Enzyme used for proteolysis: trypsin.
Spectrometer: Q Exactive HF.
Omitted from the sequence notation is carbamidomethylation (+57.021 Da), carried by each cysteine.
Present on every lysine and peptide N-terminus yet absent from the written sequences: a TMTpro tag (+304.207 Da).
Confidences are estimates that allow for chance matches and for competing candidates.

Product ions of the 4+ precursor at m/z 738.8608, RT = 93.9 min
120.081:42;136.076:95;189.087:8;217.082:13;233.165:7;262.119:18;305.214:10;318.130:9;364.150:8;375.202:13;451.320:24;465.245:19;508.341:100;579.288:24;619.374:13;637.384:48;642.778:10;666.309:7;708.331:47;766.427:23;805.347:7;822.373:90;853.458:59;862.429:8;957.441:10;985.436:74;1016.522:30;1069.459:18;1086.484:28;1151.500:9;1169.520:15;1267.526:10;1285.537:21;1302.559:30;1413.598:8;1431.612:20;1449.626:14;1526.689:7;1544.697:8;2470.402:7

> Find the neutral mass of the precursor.
2951.414 Da, where the mass equals 4 times (m/z − 1.00728).

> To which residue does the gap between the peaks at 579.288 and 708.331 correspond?
The peaks are 129.043 apart, matching glutamate (E) with residue mass 129.043.

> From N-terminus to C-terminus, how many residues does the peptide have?
19 residues.

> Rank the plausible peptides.
CNENYTTDFIFNLYSEEGK
Estimated confidence: 99%
Next best: none

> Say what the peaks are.
y1 +K (451.320), y2 +G (508.341), y3 +E (637.384), y4 +E (766.427), y5 +S (853.458), y6 +Y (1016.522), b1 +C (465.245), b2 +N (579.288), b3 +E (708.331), b4 +N (822.373), b5 +Y (985.436), b6 +T (1086.484), b8 +TD (1302.559), b9 +F (1449.626), y3-H2O (619.374), y4-NH3²⁺ (375.202), b4-NH3 (805.347), b6-NH3 (1069.459), b7-H2O (1169.520), b8-NH3 (1285.537), b9-H2O (1431.612), b10-H2O (1544.697), a5 (957.441), internal-TD-CO (189.087), internal-TD (217.082), internal-FN (262.119), internal-TTD (318.130), internal-TDF (364.150), Imm-F (120.081), Imm-Y (136.076), whole tag (305.214)

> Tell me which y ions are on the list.
y1, y2, y3, y4, y5 and y6.